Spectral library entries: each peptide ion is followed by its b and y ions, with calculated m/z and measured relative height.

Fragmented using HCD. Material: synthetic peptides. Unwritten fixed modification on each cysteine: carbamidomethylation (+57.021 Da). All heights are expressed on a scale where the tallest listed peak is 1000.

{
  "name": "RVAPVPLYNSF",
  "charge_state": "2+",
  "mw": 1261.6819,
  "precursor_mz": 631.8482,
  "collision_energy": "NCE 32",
  "MZ": [523.34, 733.47, 896.54, 1010.58, 253.12, 310.70, 166.09, 740.36, 327.21, 1097.61, 367.16, 549.31, 256.18, 367.24, 424.27, 448.77, 530.22, 620.39],
  "h": [1000, 730, 370, 240, 230, 170, 160, 120, 80, 50, 40, 30, 20, 20, 20, 20, 20, 10],
  "annotation": ["b5", "b7", "b8", "b9", "y2", "b6++", "y1", "y6", "b3", "b10", "y3", "b10++", "b2", "b7++", "b4", "b8++", "y4", "b6"]
}

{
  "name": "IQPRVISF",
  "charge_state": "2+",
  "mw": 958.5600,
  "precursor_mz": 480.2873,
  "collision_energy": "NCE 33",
  "MZ": [718.42, 242.15, 166.09, 253.12, 707.46, 846.48, 594.37, 794.49],
  "h": [1000, 110, 90, 60, 40, 40, 30, 20],
  "annotation": ["y6", "b2", "y1", "y2", "b6", "y7", "b5", "b7"]
}

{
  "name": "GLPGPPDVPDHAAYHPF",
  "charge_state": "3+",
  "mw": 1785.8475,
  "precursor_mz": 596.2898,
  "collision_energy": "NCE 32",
  "MZ": [263.14, 731.84, 683.31, 760.35, 1054.47, 527.74, 577.27, 705.34, 634.30, 325.19, 400.20, 421.70, 842.39, 1365.62, 171.11, 808.88, 634.79, 957.42, 268.17, 1153.54, 479.21],
  "h": [1000, 330, 320, 260, 230, 170, 170, 90, 80, 70, 70, 60, 60, 60, 50, 40, 30, 30, 20, 20, 10],
  "annotation": ["y2", "y13++", "y12++", "y14++", "y9", "y9++", "y10++", "y6", "y5", "b4", "y3", "y7++", "y7", "y12", "b2", "y15++", "y11++", "y8", "b3", "y10", "y8++"]
}

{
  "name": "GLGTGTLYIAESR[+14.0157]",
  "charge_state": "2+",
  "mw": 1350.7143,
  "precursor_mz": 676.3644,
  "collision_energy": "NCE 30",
  "MZ": [752.39, 1023.55, 589.33, 865.48, 476.25, 1181.62, 966.53, 276.17, 171.11, 228.13, 405.21, 1163.59, 1124.59, 329.18, 189.13, 386.20, 487.25, 763.40],
  "h": [1000, 580, 540, 520, 470, 300, 240, 230, 180, 100, 100, 100, 80, 70, 60, 20, 20, 10],
  "annotation": ["y6", "y9", "y5", "y7", "y4", "y11", "y8", "y2", "b2", "b3", "y3", "b12", "y10", "b4", "y1", "b5", "b6", "b8"]
}

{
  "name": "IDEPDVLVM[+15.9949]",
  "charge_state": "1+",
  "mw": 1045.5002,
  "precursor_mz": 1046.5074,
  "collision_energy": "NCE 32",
  "MZ": [669.31, 166.05, 265.12, 358.16, 570.24, 229.12, 378.21, 689.35, 782.39, 477.27, 881.46, 455.21, 818.40],
  "h": [1000, 730, 640, 500, 360, 340, 320, 270, 250, 100, 50, 40, 20],
  "annotation": ["b6", "y1", "y2", "b3", "b5", "b2", "y3", "y6", "b7", "y4", "b8", "b4", "y7"]
}

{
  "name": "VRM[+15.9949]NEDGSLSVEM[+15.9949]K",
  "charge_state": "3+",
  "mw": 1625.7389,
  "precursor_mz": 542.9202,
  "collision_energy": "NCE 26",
  "MZ": [609.29, 905.38, 522.26, 722.38, 866.43, 381.17, 423.19, 453.19, 361.69, 818.35, 761.32, 294.15, 646.30, 323.65, 517.26, 305.15, 553.25, 809.41, 409.68, 981.46, 1018.46, 147.11, 509.73, 256.18],
  "h": [1000, 360, 260, 260, 170, 140, 130, 120, 110, 110, 100, 90, 90, 80, 70, 60, 60, 60, 50, 50, 40, 30, 30, 20],
  "annotation": ["y5", "b8", "y4", "y6", "y8", "b6++", "y3", "b8++", "y6++", "b7", "b6", "y2", "b5", "b5++", "b4", "y5++", "b10++", "y7", "b7++", "y9", "b9", "y1", "b9++", "b2"]
}

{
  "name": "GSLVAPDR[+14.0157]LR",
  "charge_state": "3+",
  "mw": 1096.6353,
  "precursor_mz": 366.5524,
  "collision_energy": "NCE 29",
  "MZ": [420.76, 371.22, 477.30, 335.70, 229.66, 175.12, 145.06, 670.40, 258.14, 458.32, 741.44, 288.20],
  "h": [1000, 690, 320, 270, 190, 80, 60, 40, 20, 20, 20, 10],
  "annotation": ["y7++", "y6++", "y8++", "y5++", "y3++", "y1", "b2", "y5", "b3", "y3", "y6", "y2"]
}